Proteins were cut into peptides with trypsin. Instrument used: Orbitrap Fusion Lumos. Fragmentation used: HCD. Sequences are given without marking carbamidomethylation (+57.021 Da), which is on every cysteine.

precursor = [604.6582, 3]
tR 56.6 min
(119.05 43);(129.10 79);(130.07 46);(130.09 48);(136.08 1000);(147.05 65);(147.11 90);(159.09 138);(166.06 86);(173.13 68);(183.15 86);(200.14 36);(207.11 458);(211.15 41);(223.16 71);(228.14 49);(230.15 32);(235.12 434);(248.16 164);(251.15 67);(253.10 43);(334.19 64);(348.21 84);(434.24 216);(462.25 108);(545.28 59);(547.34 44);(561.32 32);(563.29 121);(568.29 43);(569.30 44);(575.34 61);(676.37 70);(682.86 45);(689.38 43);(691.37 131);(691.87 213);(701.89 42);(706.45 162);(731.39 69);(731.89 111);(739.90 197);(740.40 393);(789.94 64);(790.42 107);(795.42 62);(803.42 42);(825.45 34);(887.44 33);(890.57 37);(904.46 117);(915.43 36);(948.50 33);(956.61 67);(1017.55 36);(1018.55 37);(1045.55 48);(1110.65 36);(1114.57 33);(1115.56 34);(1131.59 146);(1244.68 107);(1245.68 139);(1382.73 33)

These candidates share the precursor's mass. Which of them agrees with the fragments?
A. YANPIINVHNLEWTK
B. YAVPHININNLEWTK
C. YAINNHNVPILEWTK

(B)
The b and y ion matches total 6 for A, 14 for B and 5 for C.

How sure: 99%
Assigned peaks: 129.10: y1-H2O, 130.09: y1-NH3, 136.08: immonium Y, 147.11: y1, 159.09: immonium W, 200.14: int. IN-CO, 207.11: a2, 223.16: int. HI-CO, 228.14: int. IN, 230.15: y2-H2O, 248.16: y2, 251.15: int. HI, 348.21: int. PHI, 434.24: y3, 462.25: int. PHIN, 545.28: y4-H2O, 563.29: y4, 568.29: b5, 575.34: int. PHINI, 676.37: y5, 682.86: y11-NH3++, 689.38: int. PHININ, 691.37: y11++, 691.87: y11++ M+1, 731.39: y12-NH3++, 731.89: y12-NH3++ M+1, 739.90: y12++, 790.42: y6, 795.42: b7, 887.44: y7-NH3, 904.46: y7, 1017.55: y8, 1018.55: y8 M+1, 1114.57: y9-NH3, 1131.59: y9, 1244.68: y10, 1245.68: y10 M+1